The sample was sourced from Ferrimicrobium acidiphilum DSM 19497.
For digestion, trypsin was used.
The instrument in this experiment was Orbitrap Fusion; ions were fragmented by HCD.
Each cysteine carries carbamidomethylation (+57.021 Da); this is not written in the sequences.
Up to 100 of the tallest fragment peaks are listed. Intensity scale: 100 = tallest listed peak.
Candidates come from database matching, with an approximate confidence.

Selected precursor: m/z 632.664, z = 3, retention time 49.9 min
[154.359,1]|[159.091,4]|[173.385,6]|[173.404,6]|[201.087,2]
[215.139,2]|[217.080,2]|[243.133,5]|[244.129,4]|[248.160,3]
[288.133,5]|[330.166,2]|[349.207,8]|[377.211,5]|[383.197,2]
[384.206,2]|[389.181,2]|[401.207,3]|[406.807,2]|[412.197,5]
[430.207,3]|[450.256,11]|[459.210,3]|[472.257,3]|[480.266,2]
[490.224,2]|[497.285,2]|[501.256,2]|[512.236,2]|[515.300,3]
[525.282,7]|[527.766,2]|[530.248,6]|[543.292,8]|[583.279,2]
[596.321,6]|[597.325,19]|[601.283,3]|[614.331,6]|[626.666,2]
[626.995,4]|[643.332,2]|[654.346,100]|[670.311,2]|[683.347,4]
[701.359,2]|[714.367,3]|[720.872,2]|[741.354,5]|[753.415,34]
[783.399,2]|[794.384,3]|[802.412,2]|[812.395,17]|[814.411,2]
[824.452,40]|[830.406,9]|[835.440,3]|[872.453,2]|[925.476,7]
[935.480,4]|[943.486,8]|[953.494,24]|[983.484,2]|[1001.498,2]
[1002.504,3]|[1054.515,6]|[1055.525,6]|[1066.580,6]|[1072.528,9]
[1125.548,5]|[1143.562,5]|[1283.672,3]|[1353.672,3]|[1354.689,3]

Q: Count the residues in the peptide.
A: The peptide is 18 residues long.

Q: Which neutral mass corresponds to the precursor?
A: M = (m/z − 1.00728) × 3 = 1894.970 Da.

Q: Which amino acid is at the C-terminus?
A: K (lysine).

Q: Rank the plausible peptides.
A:
* AATWLASELEAVGFTTTK [near certain, 99%]

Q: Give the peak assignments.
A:
* 248.160 = y2
* 349.207 = y3
* 450.256 = y4
* 597.325 = y5
* 654.346 = y6
* 753.415 = y7
* 377.211 = y7++
* 824.452 = y8
* 953.494 = y9
* 1066.580 = y10
* 244.129 = b3
* 430.207 = b4
* 543.292 = b5
* 614.331 = b6
* 701.359 = b7
* 830.406 = b8
* 943.486 = b9
* 1072.528 = b10
* 1143.562 = b11
* 935.480 = y9-H2O
* 412.197 = b4-H2O
* 525.282 = b5-H2O
* 596.321 = b6-H2O
* 683.347 = b7-H2O
* 812.395 = b8-H2O
* 925.476 = b9-H2O
* 1054.515 = b10-H2O
* 1125.548 = b11-H2O
* 515.300 = a5
* 802.412 = a8
* 626.666 = parent-H2O+++
* 626.995 = parent-NH3+++
* 201.087 = internal-EA
* 215.139 = internal-EL-CO
* 217.080 = internal-SE
* 243.133 = internal-EL
* 288.133 = internal-TW
* 330.166 = internal-SEL
* 459.210 = internal-SELE
* 472.257 = internal-ATWL
* 159.091 = W immonium
* 1055.525 = b10-H2O iso1